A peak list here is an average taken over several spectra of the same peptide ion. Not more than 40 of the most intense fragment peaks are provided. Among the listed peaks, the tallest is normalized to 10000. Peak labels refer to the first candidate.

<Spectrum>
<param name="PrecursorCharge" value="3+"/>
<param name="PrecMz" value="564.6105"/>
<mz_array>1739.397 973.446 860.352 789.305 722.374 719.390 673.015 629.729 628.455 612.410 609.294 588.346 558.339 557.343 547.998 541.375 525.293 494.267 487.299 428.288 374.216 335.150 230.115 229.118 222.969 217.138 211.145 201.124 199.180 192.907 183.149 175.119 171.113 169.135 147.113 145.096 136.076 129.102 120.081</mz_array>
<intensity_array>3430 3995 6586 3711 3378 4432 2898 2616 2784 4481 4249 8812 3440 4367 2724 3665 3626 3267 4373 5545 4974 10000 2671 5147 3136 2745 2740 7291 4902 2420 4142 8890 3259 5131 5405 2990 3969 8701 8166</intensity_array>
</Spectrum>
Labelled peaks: 175.119: y1 +R | 374.216: y3 +AQ | 487.299: y4 +L | 588.346: y5 +T | 719.390: y6 +M | 789.305: b7 | 860.352: b8 +A | 973.446: b9 +L
Possible sequences:
#1 Q[Gln->pyro-Glu]APQHEDALMTLAQR	confident
Modifications: cyclisation to pyroglutamate on Q1
Monoisotopic mass: 1690.8097 Da
Bonds covered: 7 of 14
Source protein: Trehalose-6-phosphate phosphatase (otsB, P31678)
Taxon: Escherichia coli

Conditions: This one is from Escherichia coli. Precursor fragmentation: HCD.